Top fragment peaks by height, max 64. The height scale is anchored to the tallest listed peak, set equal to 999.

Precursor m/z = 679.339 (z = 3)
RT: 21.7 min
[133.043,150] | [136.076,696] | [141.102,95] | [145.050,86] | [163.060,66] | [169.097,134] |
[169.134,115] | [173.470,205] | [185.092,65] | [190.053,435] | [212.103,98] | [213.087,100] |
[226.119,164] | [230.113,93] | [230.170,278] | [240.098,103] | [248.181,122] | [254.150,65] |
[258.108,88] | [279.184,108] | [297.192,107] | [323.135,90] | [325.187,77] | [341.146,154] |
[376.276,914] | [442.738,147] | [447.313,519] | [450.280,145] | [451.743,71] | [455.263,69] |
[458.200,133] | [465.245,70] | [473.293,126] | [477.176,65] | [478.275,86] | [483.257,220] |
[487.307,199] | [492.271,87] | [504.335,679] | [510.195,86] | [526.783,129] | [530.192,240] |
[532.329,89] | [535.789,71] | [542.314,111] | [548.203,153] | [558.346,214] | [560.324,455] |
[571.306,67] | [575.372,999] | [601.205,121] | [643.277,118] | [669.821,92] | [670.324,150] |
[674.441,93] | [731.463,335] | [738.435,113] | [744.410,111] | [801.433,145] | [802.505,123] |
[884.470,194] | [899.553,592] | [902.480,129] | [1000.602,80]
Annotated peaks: 376.276 [y1 +K[TMT6plex]], 447.313 [y2 +A], 575.372 [y3 +Q], 674.441 [y4 +V], 731.463 [y5 +G], 802.505 [y6 +A], 899.553 [y7 +P], 450.280 [y7^2+], 1000.602 [y8 +T], 190.053 [b1 +[Acetyl]-M[Oxidation]], 548.203 [b4 +EQT], 558.346 [y3-17], 530.192 [b4-18], 643.277 [b5-18], 141.102 [int PA-28], 169.097 [int PA], 212.103 [int QT-18], 226.119 [int PAG], 230.113 [int QT], 240.098 [int EQ-18], 258.108 [int EQ], 325.187 [int PAGV], 477.176 [int SC[Carbamidomethyl]QT], 133.043 [imm(C(cam))], 230.170 [intact tag]
Proposed peptide: [Acetyl]-M[Oxidation]EQTLSC[Carbamidomethyl]QTPAGVQAK[TMT6plex] - confident
PTMs: acetylation on the N-terminus, oxidation on M1, carbamidomethylation on C7 and a TMT 6/10/11-plex tag on K16
Calculated monoisotopic mass: 2034.9917 Da
Explained intensity: 52%
Cleavages seen: 10 of 15
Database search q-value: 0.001
Protein: Cholesterol oxidase (CTHT_0027980, G0S7F7)
Precursor neutral mass: 2034.995 Da
Order not shown by the fragments: E2-T4, L5-Q8

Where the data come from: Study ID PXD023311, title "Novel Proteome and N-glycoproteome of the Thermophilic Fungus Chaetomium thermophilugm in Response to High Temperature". The sample comes from Thermochaetoides thermophila. Conditions of this sample: strain: CGMCC 3.17990; material: mycelium; medium: CCM medium; time: 3 days growth; temperature: 30, 50 and 55 °C mixed in one TMT set; fraction: 3. The proteins underwent trypsin digestion. Spectra were recorded on Q Exactive Plus using HCD fragmentation.